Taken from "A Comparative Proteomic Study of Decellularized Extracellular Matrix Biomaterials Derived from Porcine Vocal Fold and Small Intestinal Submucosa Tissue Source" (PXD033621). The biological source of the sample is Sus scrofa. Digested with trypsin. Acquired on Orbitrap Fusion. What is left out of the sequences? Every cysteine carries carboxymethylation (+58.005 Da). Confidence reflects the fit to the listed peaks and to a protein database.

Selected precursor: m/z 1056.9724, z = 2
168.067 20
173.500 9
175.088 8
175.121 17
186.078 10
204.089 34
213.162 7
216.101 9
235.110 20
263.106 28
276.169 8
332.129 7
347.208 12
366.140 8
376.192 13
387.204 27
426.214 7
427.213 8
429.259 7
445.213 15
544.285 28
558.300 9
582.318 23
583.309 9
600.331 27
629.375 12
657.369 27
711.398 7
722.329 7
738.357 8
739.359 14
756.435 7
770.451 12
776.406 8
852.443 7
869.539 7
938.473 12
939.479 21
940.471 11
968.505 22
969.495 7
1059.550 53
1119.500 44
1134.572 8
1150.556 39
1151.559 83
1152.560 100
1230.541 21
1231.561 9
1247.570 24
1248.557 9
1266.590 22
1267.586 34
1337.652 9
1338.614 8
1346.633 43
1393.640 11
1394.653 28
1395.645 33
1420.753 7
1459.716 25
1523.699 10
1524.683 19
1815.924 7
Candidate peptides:
- DFLSQEGADPDSIEM[Dioxidation]VATR (85%)
Calculated mass: 2111.9317 Da | Mass error: -0.7 ppm | Share of listed intensity explained: 18% | Bond coverage: 9 of 18 | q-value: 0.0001
Peaks accounted for:
- y10, 1150.556
- b2, 263.106
- y11-H2O, 1247.570
- a2, 235.110
- y1, 175.121
- b4-H2O, 445.213
- b3, 376.192
- y3, 347.208
- y8, 938.473
- y13, 1393.640
- y11-NH3, 1248.557
- y6, 738.357
- y2, 276.169